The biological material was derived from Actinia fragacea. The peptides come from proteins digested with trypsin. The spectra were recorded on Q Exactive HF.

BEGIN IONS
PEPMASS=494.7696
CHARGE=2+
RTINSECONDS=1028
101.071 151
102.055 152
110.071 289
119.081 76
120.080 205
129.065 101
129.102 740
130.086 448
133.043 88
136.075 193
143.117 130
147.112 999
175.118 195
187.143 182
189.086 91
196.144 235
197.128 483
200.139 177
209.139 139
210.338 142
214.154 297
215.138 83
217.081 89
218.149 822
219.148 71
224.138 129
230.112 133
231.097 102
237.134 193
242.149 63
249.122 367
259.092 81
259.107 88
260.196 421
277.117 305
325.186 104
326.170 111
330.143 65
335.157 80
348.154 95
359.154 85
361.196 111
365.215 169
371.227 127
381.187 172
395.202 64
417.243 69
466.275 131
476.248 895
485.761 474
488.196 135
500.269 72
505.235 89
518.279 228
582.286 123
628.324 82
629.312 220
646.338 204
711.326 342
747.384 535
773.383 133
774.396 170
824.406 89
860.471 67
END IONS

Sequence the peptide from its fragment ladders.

The precursor is at m/z 494.7696, its charge is 2+, and its neutral mass is 987.525 Da.

Series: y; read from: C-terminus; start: water plus a proton (19.018):
y1 147.112: +128.094 = K
y2 260.196: +113.084 = L/I
y4 518.279: +258.083 = a mass that would fit E + E
y5 646.338: +128.059 = Q
y6 747.384: +101.046 = T
y7 860.471: +113.087 = L/I
MH+ exceeds the last y ion by 128.06, corresponding to Q

That gives QLTQ<258.083>LK; these steps do not settle the rest. L is written for L/I.

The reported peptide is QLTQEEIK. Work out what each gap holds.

258.083 Da is EE, whose residues add up to 258.085.
Calculated mass 987.524 Da; observed 987.525 Da.

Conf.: 99%
Peak labels: 101.071 (a1); 102.055 (immonium E); 129.102 (y1-18); 130.086 (y1-17); 147.112 (y1); 214.154 (a2); 224.138 (b2-18); 242.149 (b2); 260.196 (y2); 325.186 (b3-18); 326.170 (b3-17); 359.154 (int TQE); 371.227 (y3-18); 485.761 (precursor-18^2); 488.196 (int TQEE); 500.269 (y4-18); 518.279 (y4); 582.286 (b5-18); 628.324 (y5-18); 629.312 (y5-17); 646.338 (y5); 711.326 (b6-18); 747.384 (y6); 824.406 (b7-18); 860.471 (y7)